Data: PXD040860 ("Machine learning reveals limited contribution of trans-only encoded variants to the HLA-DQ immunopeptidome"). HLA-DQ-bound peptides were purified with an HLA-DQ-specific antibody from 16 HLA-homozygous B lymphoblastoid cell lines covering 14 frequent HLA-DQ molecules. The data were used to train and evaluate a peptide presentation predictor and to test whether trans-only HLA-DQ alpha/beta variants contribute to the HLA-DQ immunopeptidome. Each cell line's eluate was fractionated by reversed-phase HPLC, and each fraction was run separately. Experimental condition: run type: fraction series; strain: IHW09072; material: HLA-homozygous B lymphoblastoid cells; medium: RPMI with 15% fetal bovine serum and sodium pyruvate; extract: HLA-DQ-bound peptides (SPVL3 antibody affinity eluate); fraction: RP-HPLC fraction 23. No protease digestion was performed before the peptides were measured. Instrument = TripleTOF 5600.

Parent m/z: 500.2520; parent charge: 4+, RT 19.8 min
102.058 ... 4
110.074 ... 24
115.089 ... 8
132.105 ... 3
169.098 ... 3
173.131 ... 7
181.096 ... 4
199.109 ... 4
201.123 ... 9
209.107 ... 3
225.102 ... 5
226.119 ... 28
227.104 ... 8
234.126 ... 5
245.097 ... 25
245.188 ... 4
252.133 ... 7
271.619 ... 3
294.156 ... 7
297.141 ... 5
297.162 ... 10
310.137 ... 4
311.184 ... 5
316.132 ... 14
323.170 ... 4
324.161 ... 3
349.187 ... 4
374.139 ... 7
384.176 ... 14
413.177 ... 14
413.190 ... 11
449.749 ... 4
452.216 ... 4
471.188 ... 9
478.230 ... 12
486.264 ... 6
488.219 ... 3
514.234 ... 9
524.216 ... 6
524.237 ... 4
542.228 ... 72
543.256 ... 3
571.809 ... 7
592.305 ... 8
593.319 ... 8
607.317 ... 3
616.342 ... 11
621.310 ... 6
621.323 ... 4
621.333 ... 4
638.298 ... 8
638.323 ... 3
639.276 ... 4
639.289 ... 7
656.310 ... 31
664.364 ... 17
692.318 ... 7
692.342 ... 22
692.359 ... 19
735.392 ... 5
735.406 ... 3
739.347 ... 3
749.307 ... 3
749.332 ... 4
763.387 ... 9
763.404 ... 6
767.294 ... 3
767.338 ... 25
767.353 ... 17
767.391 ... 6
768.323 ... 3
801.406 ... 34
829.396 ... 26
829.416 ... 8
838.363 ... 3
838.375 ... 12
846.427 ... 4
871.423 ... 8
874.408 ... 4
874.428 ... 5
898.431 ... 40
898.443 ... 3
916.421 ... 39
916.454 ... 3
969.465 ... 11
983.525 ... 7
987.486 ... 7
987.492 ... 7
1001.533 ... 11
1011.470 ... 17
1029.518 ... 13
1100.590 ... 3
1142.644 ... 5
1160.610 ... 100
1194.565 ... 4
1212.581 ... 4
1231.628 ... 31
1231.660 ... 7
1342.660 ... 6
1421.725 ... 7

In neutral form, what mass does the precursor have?
It is 1996.979 Da, since (m/z − 1.00728) × 4 gives that value.

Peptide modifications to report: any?
Yes; oxidation on M3.

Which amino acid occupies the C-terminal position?
Leucine or isoleucine, L/I.

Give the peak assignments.
y2 +IL (245.19), y10 (1160.61), y11 +A (1231.66), y11 2+ (616.34), y13 3+ +PQ (486.26), b2 +AP (169.10), b3 +M[Oxidation] (316.13), b4 +P (413.19), b5 +E (542.23), b6 +P (639.28), b7 +Q (767.34), b8 +A (838.38), b12 2+ (656.31), y10-H2O 2+ (571.81), y11-H2O 2+ (607.32), b3-CH4SO (252.13), b4-CH4SO (349.19), b5-CH4SO (478.23), b5-H2O (524.22), b7-H2O (749.33), a5 (514.23), a7 (739.35), int(APG) (226.12), int(PGR) (311.18), int(M[Oxidation]PE) (374.14), int(PEPQ) (452.22), int(PM[Oxidation]PE) (471.19), int(PGRYF) (621.31), Imm-H (110.07)

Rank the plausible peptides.
APM[Oxidation]PEPQAPGRYFAHSIL
How sure: probable, 90%
Runners-up: PAM[Oxidation]PEPQAPGRYFAHSIL, outside chance, 5%
Two adjacent residues could be the other way round.

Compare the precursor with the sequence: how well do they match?
The computed m/z is 500.2530; the error is therefore -2.0 ppm.

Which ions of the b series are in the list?
b2, b3, b4, b5, b6, b7, b8 and b12.